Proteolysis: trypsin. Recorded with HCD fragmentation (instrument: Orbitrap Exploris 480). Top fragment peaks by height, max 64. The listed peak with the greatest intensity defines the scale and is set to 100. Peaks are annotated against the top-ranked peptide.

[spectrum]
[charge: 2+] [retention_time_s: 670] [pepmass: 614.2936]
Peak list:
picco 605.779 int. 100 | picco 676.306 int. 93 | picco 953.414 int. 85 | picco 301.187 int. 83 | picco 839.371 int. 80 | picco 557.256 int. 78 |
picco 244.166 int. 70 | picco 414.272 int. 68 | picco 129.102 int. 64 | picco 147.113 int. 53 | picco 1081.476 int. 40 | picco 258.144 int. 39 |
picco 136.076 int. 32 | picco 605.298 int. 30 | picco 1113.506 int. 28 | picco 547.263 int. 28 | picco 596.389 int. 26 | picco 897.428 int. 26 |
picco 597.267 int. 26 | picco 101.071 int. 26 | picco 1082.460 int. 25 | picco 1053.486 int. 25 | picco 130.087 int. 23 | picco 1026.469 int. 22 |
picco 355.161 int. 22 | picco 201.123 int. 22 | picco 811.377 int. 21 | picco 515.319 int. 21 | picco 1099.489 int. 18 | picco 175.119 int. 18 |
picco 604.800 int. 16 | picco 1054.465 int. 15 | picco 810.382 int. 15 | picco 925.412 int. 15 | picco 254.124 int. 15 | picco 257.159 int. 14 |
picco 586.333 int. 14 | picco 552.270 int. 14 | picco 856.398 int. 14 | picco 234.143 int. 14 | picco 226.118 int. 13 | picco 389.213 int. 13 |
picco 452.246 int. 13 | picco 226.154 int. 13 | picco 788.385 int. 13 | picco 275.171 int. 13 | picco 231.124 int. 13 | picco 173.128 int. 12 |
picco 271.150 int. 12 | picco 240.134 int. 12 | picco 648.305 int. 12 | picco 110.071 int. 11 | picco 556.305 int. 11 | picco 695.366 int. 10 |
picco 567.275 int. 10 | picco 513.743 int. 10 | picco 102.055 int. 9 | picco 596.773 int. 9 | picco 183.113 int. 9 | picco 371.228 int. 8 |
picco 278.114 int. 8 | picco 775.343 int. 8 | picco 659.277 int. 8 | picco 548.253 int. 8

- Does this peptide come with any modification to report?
  No, none to report.

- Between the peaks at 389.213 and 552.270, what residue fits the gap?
  Subtraction gives 163.057, which matches the residue mass of tyrosine (Y) (163.063).

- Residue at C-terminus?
  Residue: lysine (K).

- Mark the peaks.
  605.779 [precursor-NH3(2+)], 676.306 [b5], 953.414 [b7], 839.371 [b6], 129.102 [y1-H2O], 147.113 [y1], 1081.476 [b8], 258.144 [y2-NH3], 136.076 [immonium Y], 547.263 [b4], 101.071 [immonium Q], 130.087 [y1-NH3], 811.377 [a6], 925.412 [a7], 254.124 [b2-NH3], 257.159 [y2-H2O], 552.270 [y4], 389.213 [y3], 275.171 [y2], 271.150 [b2], 102.055 [immonium E], 659.277 [b5-NH3]

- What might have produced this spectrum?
  NRFEEYNQK
ID confidence: 99%
Lower-ranked matches: none
Likely co-fragmented peptide: ISESDKDFASK/2 at m/z 613.80, with 201.123 [b2], 234.143 [y2], 567.275 [y5], 775.343 [b7], 897.428 [y8], 1026.469 [y9], 1113.506 [y10]